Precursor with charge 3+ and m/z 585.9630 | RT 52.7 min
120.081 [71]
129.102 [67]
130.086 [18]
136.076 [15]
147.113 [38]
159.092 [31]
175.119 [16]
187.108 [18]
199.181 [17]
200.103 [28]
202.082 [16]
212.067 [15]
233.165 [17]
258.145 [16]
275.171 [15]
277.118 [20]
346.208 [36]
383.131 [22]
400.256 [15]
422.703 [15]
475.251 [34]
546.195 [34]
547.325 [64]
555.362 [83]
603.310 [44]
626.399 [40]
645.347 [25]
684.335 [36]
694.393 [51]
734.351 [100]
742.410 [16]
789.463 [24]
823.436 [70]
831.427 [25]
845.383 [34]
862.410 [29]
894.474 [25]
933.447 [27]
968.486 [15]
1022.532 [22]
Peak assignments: 147.11 y1 +K, 275.17 y2 +Q, 346.21 y3 +A, 475.25 y4 +E, 603.31 y5 +Q, 734.35 y6 +M, 862.41 y7 +Q, 933.45 y8 +A, 400.26 b4, 547.33 b5 +F, 694.39 b6 +F, 823.44 b7 +E, 894.47 b8 +A, 1022.53 b9 +Q, 129.10 y1-H2O, 130.09 y1-NH3, 258.15 y2-NH3, 845.38 y7-NH3, 422.70 y7-H2O++, 200.10 internal AQ, 277.12 internal FE, 120.08 Imm-F
Sequences that fit:
* KLSAFFEAQMQEAQK, probability 99%
Modified residues: none | Chemical formula: C78H122N20O24S | Intensity explained: 64% | From protein: Isocitrate dehydrogenase [NADP] (icd, A0AA86ANI6) | Protein positions: 233-247 | Neutral mass: 1754.867 Da | Order taken from the database: K1-A4

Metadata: Organisms in this study: Sulfurospirillum multivorans and Sulfurospirillum cavolei NBRC 109482. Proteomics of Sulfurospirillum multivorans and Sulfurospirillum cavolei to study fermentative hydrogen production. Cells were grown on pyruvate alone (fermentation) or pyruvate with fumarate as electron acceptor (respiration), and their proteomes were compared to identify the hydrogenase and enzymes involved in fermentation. Digestion of the proteins employed trypsin. Instrument: Orbitrap Fusion (fragmentation by HCD).